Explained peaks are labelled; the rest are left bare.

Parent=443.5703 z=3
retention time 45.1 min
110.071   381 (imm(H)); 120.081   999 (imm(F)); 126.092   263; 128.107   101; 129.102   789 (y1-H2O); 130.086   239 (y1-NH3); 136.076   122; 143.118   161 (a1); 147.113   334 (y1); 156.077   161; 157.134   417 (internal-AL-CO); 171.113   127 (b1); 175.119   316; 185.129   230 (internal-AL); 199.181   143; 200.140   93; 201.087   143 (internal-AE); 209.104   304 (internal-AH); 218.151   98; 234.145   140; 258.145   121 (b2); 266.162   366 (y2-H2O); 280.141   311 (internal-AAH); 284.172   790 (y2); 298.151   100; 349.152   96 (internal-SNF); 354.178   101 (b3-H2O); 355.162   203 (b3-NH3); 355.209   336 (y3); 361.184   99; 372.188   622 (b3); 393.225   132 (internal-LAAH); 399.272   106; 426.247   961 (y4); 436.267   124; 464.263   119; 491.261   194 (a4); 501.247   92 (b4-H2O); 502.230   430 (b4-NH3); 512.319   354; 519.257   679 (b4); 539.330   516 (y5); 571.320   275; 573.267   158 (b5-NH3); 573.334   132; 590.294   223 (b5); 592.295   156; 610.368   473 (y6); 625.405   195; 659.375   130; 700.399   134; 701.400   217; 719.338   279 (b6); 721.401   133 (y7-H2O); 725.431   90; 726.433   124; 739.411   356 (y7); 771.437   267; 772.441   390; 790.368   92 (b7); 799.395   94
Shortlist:
1. [Acetyl]-KSNFAEALAAHK	0.99
Modified residues: acetylation on the N-terminus
Calculated monoisotopic mass: 1327.6884 Da
Residues whose order the peaks leave open: none

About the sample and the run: In terms of species, the sample is from Homo sapiens. Recorded for this sample: clinical group: histologically normal; time: adult; material: liver; extract: SDS-PAGE gel protein fractionation; method: gel fractionation, LTQ Orbitrap Elite; fraction: 10. Proteins were proteolysed with trypsin. Fragmentation was done with HCD.